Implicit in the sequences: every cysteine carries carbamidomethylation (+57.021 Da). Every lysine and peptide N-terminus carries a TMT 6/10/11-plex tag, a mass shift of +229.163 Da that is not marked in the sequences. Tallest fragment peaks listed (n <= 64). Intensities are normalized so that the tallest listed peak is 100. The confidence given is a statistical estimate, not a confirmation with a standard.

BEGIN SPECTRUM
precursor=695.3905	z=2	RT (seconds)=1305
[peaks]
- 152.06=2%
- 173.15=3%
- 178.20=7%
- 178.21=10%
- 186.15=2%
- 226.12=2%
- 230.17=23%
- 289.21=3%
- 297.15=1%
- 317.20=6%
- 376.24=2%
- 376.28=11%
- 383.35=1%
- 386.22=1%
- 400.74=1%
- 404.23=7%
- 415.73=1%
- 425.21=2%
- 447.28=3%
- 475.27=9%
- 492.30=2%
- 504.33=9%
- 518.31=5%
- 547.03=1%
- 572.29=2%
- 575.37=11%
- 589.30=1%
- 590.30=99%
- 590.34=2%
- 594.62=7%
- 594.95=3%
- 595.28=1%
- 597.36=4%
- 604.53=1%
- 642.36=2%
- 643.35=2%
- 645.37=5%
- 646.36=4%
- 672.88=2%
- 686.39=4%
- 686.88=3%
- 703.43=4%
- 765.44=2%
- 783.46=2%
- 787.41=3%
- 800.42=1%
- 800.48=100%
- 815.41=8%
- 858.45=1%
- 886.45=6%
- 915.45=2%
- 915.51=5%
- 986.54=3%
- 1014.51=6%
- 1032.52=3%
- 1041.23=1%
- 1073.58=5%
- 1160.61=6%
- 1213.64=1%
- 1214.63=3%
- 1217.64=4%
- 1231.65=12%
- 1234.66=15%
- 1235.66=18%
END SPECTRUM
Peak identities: 226.12: int PQ; 230.17: tag ion; 289.21: a1; 297.15: int PQA; 317.20: b1; 376.24: a2; 376.28: y1; 386.22: b2-18; 400.74: y5(2+); 404.23: b2; 425.21: int PQAQ; 447.28: a3; 475.27: b3; 504.33: y2; 572.29: b4-18; 575.37: y3; 590.30: b4; 686.39: parent-18(2+); 686.88: parent-17(2+); 703.43: y4; 783.46: y5-17; 787.41: a6; 800.48: y5; 815.41: b6; 858.45: a7; 886.45: b7; 915.51: y6; 986.54: y7; 1014.51: b8; 1073.58: y8
Ranked matches:
1. SSADPQAQK [0.99]
Mods: only the fixed ones
Calculated monoisotopic mass: 1388.7665 Da
Precursor mass error: -0.1 ppm
Intensity explained: 72%
From protein: Heat shock 70 kDa protein 14 (Hspa14, Q99M31)
Organism: Mus musculus
Stretches of unproven order: none

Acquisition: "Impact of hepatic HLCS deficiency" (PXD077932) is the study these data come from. Sample organism: Mus musculus. The sample: run type: fraction series; material: liver; genotype: Hlcs floxed; time: 24 h fasted; tmt mix: eGFP-injected control and iCre-injected Hlcs liver knockout; fraction: 19. Protein cleavage by trypsin. Instrument: Orbitrap Fusion Lumos, HCD.